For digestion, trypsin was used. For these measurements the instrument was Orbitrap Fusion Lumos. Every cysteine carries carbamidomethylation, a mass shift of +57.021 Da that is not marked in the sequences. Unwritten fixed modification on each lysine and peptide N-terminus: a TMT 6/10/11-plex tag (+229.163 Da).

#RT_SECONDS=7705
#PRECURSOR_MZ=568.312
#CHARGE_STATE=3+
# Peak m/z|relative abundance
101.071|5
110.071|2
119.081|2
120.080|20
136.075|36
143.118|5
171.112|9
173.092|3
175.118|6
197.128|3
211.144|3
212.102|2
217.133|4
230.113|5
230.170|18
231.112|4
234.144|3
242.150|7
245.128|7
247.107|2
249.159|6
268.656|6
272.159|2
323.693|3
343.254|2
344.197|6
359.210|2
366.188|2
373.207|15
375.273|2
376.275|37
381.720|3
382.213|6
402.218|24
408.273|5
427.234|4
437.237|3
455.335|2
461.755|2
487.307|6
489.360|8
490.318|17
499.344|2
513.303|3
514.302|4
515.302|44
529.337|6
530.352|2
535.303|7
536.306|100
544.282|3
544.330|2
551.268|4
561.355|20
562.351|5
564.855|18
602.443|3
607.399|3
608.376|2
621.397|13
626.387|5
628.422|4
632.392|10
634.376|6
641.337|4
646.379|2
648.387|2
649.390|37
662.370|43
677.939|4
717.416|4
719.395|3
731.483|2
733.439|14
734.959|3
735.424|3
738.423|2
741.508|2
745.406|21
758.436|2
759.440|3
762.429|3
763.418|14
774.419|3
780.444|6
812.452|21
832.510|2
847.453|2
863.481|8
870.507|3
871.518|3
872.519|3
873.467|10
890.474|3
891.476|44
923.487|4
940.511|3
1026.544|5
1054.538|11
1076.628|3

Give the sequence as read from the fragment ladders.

The precursor ion (m/z 568.312, charge 3+) has a neutral mass of 1701.914 Da.

Take water plus a proton (19.018) as the start and read the y series from the C-terminus:
y1 376.275: +357.257 = K(+229.16)
y2 536.306: +160.031 = C(+57.02)
y3 649.390: +113.084 = L/I
y4 812.452: +163.062 = Y
y5 940.511: +128.059 = Q
MH+ exceeds the last y ion by 762.41, corresponding to an unassigned stretch

We read the b series from the N-terminus, starting from a proton (1.007):
b2 402.218: +401.211 = a gap that could be D + G, after taking off the terminal +229.16
b3 515.302: +113.084 = L/I
b4 662.370: +147.068 = F
b5 763.418: +101.048 = T
b6 891.476: +128.058 = Q
b7 1054.538: +163.062 = Y
Gap between the last b ion and the whole peptide (MH+, less water): 630.37 = an unassigned stretch

The steps fix {401.211}LFTQYLCK, where a mass stands for residues that they leave open. L is written for L/I.

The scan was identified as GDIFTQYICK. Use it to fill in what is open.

401.211: (tmt)-GD, 401.211 by calculation
Its calculated mass is 1701.917 Da, and the precursor gives 1701.914.

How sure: secure, 99%
Peak annotations:
mz,ion
101.07,Imm-Q
120.08,Imm-F
136.08,Imm-Y
212.10,TQ-H2O internal
230.11,TQ internal
230.17,whole tag
268.66,y2++
376.28,y1
402.22,b2
487.31,a3
515.30,b3
536.31,y2
634.38,a4
649.39,y3
662.37,b4
735.42,a5
745.41,b5-H2O
763.42,b5
812.45,y4
863.48,a6
873.47,b6-H2O
891.48,b6
923.49,y5-NH3
940.51,y5
1026.54,a7
1054.54,b7